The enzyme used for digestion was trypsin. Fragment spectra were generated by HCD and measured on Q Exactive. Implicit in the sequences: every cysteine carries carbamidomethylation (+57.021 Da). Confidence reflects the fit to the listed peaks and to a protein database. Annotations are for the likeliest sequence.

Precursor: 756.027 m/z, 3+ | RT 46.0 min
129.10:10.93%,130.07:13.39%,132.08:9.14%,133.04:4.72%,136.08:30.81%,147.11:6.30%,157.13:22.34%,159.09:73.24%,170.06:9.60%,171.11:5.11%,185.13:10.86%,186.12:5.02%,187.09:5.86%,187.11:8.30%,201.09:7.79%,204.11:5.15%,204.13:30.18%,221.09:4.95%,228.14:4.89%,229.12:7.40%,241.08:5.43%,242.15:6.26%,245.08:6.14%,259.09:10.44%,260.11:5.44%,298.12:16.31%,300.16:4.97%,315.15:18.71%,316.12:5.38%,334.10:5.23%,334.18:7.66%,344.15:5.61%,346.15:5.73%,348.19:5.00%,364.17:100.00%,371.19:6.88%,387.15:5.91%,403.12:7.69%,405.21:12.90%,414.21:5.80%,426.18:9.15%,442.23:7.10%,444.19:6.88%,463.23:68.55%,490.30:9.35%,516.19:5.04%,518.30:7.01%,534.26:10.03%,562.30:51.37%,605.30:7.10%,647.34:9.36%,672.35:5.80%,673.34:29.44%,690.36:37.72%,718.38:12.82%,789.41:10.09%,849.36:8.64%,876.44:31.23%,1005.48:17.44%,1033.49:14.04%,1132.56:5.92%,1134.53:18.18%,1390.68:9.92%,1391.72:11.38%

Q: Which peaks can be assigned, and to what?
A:
  147.11 y1
  204.13 y2
  364.17 y3
  463.23 y4
  562.30 y5
  690.36 y6
  876.44 y7
  1005.48 y8
  1134.53 y9
  185.13 b2
  348.19 b3
  405.21 b4
  518.30 b5
  647.34 b6
  718.38 b7
  789.41 b8
  1033.49 b10
  1132.56 b11
  129.10 y1-H2O
  186.12 y2-H2O
  187.11 y2-NH3
  346.15 y3-H2O
  673.34 y6-NH3
  157.13 a2
  490.30 a5
  171.11 internal GL
  201.09 internal EA
  221.09 internal YG
  228.14 internal QV
  229.12 internal VE
  241.08 internal EE-H2O
  245.08 internal ED
  259.09 internal EE
  260.11 internal VC
  300.16 internal GLE
  315.15 internal WQ
  316.12 internal AED
  334.18 internal LYG
  344.15 internal EDV
  371.19 internal GLEA
  387.15 internal AAED
  414.21 internal WQV
  426.18 internal EWQ-H2O
  444.19 internal EWQ
  133.04 imm(C(cam))
  136.08 imm(Y)
  159.09 imm(W)

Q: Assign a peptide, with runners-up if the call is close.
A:
#1 ALYGLEAAEDVEEWQVVCGK (99%)

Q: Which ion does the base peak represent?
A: m/z: 364.17 | Ion: y3 | Description: the last 3 residues (CGK), charge 1+

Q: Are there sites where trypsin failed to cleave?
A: Count: 0.